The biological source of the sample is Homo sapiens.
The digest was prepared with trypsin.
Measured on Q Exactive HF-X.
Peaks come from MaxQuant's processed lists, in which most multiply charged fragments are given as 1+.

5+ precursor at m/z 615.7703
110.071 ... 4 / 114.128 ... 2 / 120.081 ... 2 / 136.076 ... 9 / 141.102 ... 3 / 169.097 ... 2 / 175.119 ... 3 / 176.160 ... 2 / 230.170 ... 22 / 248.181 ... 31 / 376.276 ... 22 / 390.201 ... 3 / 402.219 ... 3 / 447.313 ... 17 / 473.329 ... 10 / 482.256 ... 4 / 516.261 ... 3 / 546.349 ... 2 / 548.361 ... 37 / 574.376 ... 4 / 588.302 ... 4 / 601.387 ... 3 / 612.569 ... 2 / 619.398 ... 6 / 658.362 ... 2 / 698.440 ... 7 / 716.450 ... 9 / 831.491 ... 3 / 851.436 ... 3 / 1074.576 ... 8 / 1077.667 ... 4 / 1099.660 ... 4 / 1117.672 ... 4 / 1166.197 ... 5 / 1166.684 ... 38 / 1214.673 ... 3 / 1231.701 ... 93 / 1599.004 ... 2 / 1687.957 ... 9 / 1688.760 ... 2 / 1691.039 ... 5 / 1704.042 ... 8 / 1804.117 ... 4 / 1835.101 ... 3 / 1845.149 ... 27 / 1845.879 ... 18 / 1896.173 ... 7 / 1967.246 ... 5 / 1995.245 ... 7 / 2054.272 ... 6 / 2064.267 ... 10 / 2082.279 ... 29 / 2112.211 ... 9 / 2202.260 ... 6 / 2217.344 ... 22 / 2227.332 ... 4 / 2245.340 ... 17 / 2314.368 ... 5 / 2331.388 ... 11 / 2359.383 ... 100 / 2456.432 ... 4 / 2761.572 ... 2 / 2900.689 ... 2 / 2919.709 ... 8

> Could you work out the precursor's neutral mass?
It is 3073.815 Da, since (m/z − 1.00728) × 5 gives that value.

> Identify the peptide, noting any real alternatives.
- [TMT6plex]-TK[TMT6plex]HDTSLK[TMT6plex]PISVSYNPATAK[TMT6plex], 90%

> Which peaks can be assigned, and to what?
immonium H at 110.07 | immonium Y at 136.08 | internal PA-28 at 141.10 | internal PA at 169.10 | intact tag at 230.17 | y1 at 376.28 | y2 at 447.31 | y3 at 548.36 | y4-18 at 601.39 | y4 at 619.40 | y5-18 at 698.44 | y5 at 716.45 | b8 at 1599.00 | b11 at 1896.17 | a12 at 1967.25 | b12 at 1995.25 | a13 at 2054.27 | b13-18 at 2064.27 | b13 at 2082.28 | a14 at 2217.34 | b14-18 at 2227.33 | b14 at 2245.34 | a15 at 2331.39 | b15 at 2359.38 | b16 at 2456.43